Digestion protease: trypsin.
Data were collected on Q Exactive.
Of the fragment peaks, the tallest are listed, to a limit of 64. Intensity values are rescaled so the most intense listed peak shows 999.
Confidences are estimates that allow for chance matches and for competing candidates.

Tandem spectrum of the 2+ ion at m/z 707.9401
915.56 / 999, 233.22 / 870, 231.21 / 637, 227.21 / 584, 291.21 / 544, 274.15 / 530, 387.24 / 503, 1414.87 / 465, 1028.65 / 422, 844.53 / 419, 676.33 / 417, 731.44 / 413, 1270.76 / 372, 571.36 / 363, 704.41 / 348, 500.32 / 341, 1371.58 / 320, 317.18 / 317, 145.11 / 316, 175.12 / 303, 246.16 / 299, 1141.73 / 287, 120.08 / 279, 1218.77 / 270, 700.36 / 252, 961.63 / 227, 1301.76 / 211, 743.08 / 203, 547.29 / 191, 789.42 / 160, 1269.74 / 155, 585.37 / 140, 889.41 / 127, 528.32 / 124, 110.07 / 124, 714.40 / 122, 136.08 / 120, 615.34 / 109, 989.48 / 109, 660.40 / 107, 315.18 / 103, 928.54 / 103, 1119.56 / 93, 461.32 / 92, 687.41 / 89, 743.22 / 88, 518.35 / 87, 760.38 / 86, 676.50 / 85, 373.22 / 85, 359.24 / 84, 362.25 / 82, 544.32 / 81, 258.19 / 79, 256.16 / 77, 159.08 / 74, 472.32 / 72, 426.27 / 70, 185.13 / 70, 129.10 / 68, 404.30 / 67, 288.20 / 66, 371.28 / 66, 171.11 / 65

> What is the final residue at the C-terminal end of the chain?
R, that is, arginine.

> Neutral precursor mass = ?
In daltons, 1413.866, from (m/z − 1.00728) × 2.

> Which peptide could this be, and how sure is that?
- (+144.10)-ELIAIAVAITTR - 0.99

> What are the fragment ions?
145.11 (intact tag) | 175.12 (y1) | 246.16 (a1) | 256.16 (internal-AIA) | 274.15 (b1) | 359.24 (a2) | 387.24 (b2) | 472.32 (a3) | 500.32 (b3) | 571.36 (b4) | 660.40 (y6) | 731.44 (y7) | 844.53 (y8) | 915.56 (y9) | 1028.65 (y10) | 1141.73 (y11) | 1414.87 (prec)
Likely interfering peptide: (+144.10)-LLFADPTVDESTGQITLR, charge 3, m/z 707.38; its peaks: 288.20 (y2) | 371.28 (b2) | 518.35 (b3) | 687.41 (y6) | 704.41 (b5) | 1119.56 (y10)